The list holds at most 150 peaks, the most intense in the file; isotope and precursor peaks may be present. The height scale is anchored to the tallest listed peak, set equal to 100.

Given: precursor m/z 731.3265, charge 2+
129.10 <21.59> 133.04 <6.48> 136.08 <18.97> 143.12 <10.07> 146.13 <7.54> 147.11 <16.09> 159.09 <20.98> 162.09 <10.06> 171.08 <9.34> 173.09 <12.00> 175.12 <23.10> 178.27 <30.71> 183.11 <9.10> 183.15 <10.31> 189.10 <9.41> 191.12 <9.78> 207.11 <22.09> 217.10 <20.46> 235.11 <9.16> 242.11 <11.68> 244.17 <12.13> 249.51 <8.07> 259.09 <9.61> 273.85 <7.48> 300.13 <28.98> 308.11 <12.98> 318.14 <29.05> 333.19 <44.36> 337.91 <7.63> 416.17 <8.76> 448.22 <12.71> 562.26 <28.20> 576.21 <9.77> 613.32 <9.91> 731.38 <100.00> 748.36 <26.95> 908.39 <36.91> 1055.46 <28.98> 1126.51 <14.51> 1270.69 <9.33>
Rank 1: FSTAFC[+57.0215]SVNDWK, probability 0.99
PTMs: carbamidomethylation on C6 | Chemical formula: C66H92N16O20S | Calculated mass: 1460.6395 Da | Share of listed intensity explained: 49% | Bond coverage: 9 of 11 | Protein: F-box only protein 30 (Fbxo30, Q8BJL1) | Order not fixed by the main ion series: F1-S2, S7-V8
Peaks accounted for:
129.10,y(1)-H2O
133.04,imm(C(cam))
147.11,y(1)
159.09,imm(W)
173.09,int TA
207.11,a(2)
217.10,b(2)-H2O
235.11,b(2)
308.11,int FC[+57.0215]
318.14,b(3)-H2O
333.19,y(2)
448.22,y(3)
562.26,y(4)
748.36,y(6)
908.39,y(7)
1055.46,y(8)
1126.51,y(9)

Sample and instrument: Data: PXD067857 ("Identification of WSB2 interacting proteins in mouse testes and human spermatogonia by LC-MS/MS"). Species in the dataset: Homo sapiens and Mus musculus. Sample conditions: material: testis lysate; treatment: control IgG pull-down. Protease used: trypsin. Acquired on Orbitrap Fusion Lumos. Multiply charged fragments may be listed at their singly charged m/z, since the data were charge-deconvoluted.